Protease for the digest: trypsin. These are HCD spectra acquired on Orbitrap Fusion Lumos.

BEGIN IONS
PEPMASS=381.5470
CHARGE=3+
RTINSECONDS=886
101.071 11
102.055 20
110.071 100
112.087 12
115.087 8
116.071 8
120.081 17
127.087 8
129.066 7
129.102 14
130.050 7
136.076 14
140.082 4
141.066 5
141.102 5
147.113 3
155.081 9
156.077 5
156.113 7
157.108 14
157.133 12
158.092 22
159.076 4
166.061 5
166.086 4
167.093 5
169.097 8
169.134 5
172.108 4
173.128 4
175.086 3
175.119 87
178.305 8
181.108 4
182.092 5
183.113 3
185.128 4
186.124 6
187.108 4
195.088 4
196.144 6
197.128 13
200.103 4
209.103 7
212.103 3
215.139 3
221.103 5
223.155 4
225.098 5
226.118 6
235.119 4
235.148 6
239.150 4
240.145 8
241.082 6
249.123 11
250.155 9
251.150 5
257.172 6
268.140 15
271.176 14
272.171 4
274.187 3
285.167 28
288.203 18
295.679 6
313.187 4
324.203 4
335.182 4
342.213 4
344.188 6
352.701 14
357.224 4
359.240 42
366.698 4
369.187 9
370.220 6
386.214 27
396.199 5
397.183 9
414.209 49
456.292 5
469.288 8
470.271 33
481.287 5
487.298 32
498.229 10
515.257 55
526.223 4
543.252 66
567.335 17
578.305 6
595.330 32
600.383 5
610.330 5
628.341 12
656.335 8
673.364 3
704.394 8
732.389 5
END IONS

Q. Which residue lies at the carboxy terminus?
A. Arginine, written R.

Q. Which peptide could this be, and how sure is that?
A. RQEELQALR
ID confidence: 99%

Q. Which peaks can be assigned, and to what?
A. imm. Q (101.071), imm. E (102.055), imm. R-NH3 (112.087), y1-H2O (157.108), y1-NH3 (158.092), y1 (175.119), a2 (257.172), b2-NH3 (268.140), y2-NH3 (271.176), b2 (285.167), y2 (288.203), internal LQA (313.187), y3-NH3 (342.213), y3 (359.240), a3 (386.214), b3-H2O (396.199), b3-NH3 (397.183), b3 (414.209), y4-H2O (469.288), y4-NH3 (470.271), y4 (487.298), a4 (515.257), b4-NH3 (526.223), b4 (543.252), y5 (600.383), a5 (628.341), b5 (656.335)

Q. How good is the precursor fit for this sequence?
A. The theoretical value, m/z 381.5474, yields a relative error of -1.0 ppm.

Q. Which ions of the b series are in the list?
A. b2, b3, b4 and b5.

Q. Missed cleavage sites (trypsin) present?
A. 1 found, after R1.